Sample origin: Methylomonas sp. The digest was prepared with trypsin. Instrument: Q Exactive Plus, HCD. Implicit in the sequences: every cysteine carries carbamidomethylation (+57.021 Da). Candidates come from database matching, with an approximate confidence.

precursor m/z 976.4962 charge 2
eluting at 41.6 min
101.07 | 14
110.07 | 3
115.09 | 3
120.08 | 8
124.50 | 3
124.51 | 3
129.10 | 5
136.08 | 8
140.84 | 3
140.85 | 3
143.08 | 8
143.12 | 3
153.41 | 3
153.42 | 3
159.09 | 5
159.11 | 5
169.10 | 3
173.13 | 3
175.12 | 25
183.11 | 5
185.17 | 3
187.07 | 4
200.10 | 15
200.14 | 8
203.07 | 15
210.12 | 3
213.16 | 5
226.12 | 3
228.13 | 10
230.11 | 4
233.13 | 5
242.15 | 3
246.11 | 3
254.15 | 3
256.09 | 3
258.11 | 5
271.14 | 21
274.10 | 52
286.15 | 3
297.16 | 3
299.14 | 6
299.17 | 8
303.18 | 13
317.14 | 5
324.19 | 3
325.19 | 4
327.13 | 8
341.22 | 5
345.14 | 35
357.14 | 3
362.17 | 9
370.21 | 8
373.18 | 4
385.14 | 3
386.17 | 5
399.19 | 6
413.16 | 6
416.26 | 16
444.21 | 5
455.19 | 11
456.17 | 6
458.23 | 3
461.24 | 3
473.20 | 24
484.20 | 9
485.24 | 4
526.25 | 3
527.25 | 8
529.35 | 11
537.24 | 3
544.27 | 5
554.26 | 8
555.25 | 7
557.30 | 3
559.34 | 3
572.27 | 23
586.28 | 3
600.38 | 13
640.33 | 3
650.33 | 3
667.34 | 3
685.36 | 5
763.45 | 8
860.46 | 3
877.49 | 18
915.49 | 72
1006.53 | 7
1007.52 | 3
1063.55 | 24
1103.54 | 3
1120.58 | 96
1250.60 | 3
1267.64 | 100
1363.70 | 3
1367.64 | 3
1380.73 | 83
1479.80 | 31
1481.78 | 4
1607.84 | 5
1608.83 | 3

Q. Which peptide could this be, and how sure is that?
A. SDAAQVLFGGENYALLQR [confident, 99%]

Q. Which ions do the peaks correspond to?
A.
101.07  immonium Q
115.09  internal AA-CO
120.08  immonium F
136.08  immonium Y
143.08  internal AA
175.12  y1
185.17  internal VL-CO
187.07  internal DA
200.10  internal AQ
200.14  internal QV-CO
203.07  b2
213.16  internal VL
228.13  internal QV
242.15  internal LQ
246.11  a3
256.09  b3-H2O
258.11  internal DAA
271.14  internal AAQ
274.10  b3
286.15  y2-NH3
299.17  internal AQV
303.18  y2
317.14  a4
327.13  b4-H2O
341.22  internal QVL
345.14  b4
370.21  internal AAQV
386.17  internal DAAQ
416.26  y3
455.19  b5-H2O
456.17  b5-NH3
473.20  b5
529.35  y4
544.27  a6
554.26  b6-H2O
572.27  b6
600.38  y5
667.34  b7-H2O
685.36  b7
763.45  y6
860.46  y7-NH3
877.49  y7
1006.53  y8
1063.55  y9
1103.54  y10-NH3
1120.58  y10
1267.64  y11
1363.70  y12-NH3
1380.73  y12
1479.80  y13
1607.84  y14

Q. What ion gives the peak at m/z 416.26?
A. m/z: 416.26 | Ion: y3 | Description: the last 3 residues (LQR), charge 1+

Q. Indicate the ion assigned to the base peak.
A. What appears at m/z 1267.64 is y11, namely the last 11 residues (FGGENYALLQR), charge 1+.